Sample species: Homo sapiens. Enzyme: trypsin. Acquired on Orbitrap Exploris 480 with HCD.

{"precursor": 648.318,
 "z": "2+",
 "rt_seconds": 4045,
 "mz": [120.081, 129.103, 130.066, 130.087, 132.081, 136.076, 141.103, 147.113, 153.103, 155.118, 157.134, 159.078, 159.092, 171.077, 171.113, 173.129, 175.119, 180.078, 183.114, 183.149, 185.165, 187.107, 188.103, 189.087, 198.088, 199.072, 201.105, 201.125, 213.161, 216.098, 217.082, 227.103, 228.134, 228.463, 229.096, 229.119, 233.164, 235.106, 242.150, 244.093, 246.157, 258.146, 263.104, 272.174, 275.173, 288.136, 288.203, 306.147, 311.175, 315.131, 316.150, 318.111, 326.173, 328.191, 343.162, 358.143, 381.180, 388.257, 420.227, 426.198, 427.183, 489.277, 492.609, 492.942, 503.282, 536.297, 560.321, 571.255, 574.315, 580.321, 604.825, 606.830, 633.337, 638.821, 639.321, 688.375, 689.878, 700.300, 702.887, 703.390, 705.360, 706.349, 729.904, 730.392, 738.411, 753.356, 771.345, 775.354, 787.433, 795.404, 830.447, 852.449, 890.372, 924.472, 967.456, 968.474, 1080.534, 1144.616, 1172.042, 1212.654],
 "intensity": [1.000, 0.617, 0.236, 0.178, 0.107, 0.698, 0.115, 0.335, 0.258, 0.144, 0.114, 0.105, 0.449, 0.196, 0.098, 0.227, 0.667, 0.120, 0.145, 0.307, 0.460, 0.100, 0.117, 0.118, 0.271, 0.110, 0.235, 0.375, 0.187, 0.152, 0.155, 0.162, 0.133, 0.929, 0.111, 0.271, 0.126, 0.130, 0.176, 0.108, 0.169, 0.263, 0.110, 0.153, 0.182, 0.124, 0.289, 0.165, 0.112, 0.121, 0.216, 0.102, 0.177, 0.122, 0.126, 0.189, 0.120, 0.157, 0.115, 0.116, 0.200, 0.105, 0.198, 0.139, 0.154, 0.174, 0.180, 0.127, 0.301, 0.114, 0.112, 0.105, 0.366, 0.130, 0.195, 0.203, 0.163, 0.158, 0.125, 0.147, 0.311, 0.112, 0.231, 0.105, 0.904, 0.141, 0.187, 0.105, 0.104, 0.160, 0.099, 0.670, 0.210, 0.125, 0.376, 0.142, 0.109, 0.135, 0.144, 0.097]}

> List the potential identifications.
1. QSIDFMADLQK | 0.99

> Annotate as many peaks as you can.
immonium F: 120.081
y1-H2O: 129.103
y1-NH3: 130.087
y1: 147.113
a2: 188.103
b2-H2O: 198.088
b2-NH3: 199.072
b2: 216.098
y2-NH3: 258.146
y2: 275.173
b3-H2O: 311.175
internal-SID: 316.150
internal-MAD: 318.111
y3: 388.257
b4-H2O: 426.198
b4-NH3: 427.183
y4: 503.282
y5: 574.315
p-H2O++: 639.321
y6: 705.360
b7-H2O: 775.354
b8-H2O: 890.372
y8: 967.456
y9: 1080.534

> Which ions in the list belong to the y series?
y1, y2, y3, y4, y5, y6, y8 and y9.

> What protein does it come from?
Bromodomain-containing protein 7 (BRD7, Q9NPI1), residues 242 to 252.

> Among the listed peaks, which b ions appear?
b2.

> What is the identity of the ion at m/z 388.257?
The annotation at m/z 388.257 is y3, which stands for the last 3 residues (LQK), charge 1+.